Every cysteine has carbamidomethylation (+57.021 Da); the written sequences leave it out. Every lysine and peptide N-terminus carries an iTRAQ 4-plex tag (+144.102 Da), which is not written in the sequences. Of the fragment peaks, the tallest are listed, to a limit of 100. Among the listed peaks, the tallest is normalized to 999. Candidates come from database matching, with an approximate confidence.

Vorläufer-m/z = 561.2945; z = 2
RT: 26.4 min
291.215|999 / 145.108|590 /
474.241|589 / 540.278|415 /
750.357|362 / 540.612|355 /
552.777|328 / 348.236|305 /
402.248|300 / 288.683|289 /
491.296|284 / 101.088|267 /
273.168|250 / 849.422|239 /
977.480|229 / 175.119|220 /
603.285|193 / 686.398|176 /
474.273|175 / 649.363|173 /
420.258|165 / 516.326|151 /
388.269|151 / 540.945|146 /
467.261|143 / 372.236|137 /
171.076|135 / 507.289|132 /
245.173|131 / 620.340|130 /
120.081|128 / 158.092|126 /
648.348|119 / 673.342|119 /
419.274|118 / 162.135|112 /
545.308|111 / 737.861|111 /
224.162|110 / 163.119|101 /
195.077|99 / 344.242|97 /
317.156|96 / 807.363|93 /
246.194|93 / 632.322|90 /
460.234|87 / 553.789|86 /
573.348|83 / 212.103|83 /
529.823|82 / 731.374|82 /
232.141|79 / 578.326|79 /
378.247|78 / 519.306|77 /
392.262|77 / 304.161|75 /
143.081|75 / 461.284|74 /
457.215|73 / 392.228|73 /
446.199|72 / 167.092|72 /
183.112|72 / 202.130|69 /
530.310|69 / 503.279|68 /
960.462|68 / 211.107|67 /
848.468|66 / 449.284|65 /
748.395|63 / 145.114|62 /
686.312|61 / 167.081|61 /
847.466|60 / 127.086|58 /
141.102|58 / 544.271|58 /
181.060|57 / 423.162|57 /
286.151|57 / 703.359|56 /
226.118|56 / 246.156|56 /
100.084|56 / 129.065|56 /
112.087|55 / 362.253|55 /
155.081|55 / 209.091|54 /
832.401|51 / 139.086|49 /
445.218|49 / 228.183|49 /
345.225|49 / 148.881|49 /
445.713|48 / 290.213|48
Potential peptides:
1. QVFEGQNR [0.99]
Molecular formula: C45[13C]3H76N15[15N]O15 | Precursor error: -0.2 ppm | Share of listed intensity explained: 28% | Cleavages seen: 5 of 7 | Taxon: Homo sapiens | Order not shown by the fragments: G5-N7
Annotated peaks: 175.119 -> y(1), 474.241 -> y(4), 603.285 -> y(5), 750.357 -> y(6), 849.422 -> y(7), 273.168 -> b(1), 372.236 -> b(2), 519.306 -> b(3), 648.348 -> b(4), 158.092 -> y(1)-NH3, 457.215 -> y(4)-NH3, 832.401 -> y(7)-NH3, 245.173 -> a(1), 344.242 -> a(2), 552.777 -> precursor-NH3++, 112.087 -> Imm-R-NH3, 120.081 -> Imm-F, 145.108 -> whole tag

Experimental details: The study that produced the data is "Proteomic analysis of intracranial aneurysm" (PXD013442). Organism: Homo sapiens. Sample details: material: brain vessel tissue; groups in itraq mix: control and three intracranial aneurysm subgroups (pooled). The proteins were cleaved with trypsin. Note that the data were acquired on LTQ Orbitrap with HCD fragmentation.